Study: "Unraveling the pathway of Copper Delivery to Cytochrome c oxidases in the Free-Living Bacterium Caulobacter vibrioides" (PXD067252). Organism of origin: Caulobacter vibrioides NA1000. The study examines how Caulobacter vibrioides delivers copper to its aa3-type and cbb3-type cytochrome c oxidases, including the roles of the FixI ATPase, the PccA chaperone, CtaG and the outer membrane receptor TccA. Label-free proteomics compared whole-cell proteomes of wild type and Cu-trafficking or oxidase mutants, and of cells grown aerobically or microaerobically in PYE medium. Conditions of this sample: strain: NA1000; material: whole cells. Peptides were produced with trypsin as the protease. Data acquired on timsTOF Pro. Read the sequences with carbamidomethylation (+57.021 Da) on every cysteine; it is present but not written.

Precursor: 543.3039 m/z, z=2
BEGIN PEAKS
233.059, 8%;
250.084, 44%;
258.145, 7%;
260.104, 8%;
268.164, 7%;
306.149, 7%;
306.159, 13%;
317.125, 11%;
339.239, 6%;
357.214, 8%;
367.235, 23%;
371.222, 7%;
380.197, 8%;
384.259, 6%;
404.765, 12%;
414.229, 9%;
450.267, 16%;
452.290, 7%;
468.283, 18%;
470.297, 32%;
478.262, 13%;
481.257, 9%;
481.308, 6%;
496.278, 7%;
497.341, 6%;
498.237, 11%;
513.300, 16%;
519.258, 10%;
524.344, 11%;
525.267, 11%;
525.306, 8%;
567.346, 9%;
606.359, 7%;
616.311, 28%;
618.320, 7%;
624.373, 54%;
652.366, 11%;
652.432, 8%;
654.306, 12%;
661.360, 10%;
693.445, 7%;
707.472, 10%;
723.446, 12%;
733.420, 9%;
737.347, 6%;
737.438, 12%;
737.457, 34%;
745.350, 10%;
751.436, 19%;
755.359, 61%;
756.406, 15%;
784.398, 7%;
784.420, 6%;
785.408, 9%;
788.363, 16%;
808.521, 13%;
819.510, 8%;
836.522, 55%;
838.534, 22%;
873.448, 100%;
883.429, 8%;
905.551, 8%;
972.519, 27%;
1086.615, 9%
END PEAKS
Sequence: IVKEPIGVCA, probability 0.99
Elemental formula: C48H84N12O14S
Theoretical neutral mass: 1084.5951 Da
Precursor mass error: -1.7 ppm
Matched intensity: 43%
Bonds covered: 7 of 9
Protein: Aldehyde dehydrogenase (CCNA_00424, A0A0H3C6U9)
Residues: 132-141
Taxon: Caulobacter vibrioides
Peptide ends: one end was not made by the enzyme
Identified fragments: y2+ (250.084); internal-PIG (268.164); internal-GVC (317.125); internal-VKE (357.214); internal-PIGV (367.235); b4-H2O+ (452.290); internal-KEPI (468.283); b4+ (470.297); y5+ (519.258); b5+ (567.346); y6+ (616.311); b7+ (737.457); y7+ (745.350); b8+ (836.522); y8+ (873.448); y9+ (972.519)